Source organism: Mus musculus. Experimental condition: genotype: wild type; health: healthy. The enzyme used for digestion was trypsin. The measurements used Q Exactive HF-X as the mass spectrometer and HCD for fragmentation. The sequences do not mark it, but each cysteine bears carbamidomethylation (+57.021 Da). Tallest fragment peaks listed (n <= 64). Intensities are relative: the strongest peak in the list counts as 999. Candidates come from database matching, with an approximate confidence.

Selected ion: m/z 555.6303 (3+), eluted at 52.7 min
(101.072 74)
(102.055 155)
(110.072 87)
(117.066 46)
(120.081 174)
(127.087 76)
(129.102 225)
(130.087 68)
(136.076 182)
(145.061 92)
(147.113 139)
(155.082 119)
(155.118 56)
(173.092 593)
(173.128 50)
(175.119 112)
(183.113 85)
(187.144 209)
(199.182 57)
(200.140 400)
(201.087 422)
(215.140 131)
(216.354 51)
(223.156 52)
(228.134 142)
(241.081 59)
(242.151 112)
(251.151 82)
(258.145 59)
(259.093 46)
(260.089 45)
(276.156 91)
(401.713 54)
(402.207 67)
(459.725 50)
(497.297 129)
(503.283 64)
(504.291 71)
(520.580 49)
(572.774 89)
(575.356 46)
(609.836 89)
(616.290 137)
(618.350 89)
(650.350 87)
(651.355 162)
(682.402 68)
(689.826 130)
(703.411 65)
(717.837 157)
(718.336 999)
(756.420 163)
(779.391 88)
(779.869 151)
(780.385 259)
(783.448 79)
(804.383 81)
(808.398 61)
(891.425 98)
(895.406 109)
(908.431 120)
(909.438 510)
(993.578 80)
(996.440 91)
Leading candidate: SGDGLQNPLTGPQKPR, 90%
PTMs: none
Molecular formula: C70H117N23O24
Share of listed intensity explained: 11%
Backbone bonds with an ion: 7 of 15
Stretches of unproven order: S1-G2, G4-L5, Q6-N7, P8-L9, G11-P15
Annotated peaks:
(101.072 74) <immonium Q>
(102.055 155) <n/a>
(110.072 87) <n/a>
(117.066 46) <a(2)>
(120.081 174) <n/a>
(127.087 76) <n/a>
(129.102 225) <n/a>
(130.087 68) <n/a>
(136.076 182) <n/a>
(145.061 92) <b(2)>
(147.113 139) <n/a>
(155.082 119) <n/a>
(155.118 56) <n/a>
(173.092 593) <n/a>
(173.128 50) <n/a>
(175.119 112) <y(1)>
(183.113 85) <n/a>
(187.144 209) <n/a>
(199.182 57) <n/a>
(200.140 400) <n/a>
(201.087 422) <n/a>
(215.140 131) <n/a>
(216.354 51) <n/a>
(223.156 52) <n/a>
(228.134 142) <n/a>
(241.081 59) <n/a>
(242.151 112) <n/a>
(251.151 82) <n/a>
(258.145 59) <n/a>
(259.093 46) <n/a>
(260.089 45) <b(3)>
(276.156 91) <n/a>
(401.713 54) <n/a>
(402.207 67) <n/a>
(459.725 50) <n/a>
(497.297 129) <y(9)++>
(503.283 64) <n/a>
(504.291 71) <n/a>
(520.580 49) <n/a>
(572.774 89) <n/a>
(575.356 46) <n/a>
(609.836 89) <y(11)-NH3++>
(616.290 137) <n/a>
(618.350 89) <y(11)++>
(650.350 87) <n/a>
(651.355 162) <n/a>
(682.402 68) <y(6)>
(689.826 130) <n/a>
(703.411 65) <y(13)++>
(717.837 157) <n/a>
(718.336 999) <n/a>
(756.420 163) <n/a>
(779.391 88) <n/a>
(779.869 151) <n/a>
(780.385 259) <n/a>
(783.448 79) <y(7)>
(804.383 81) <n/a>
(808.398 61) <n/a>
(891.425 98) <n/a>
(895.406 109) <n/a>
(908.431 120) <n/a>
(909.438 510) <n/a>
(993.578 80) <y(9)>
(996.440 91) <n/a>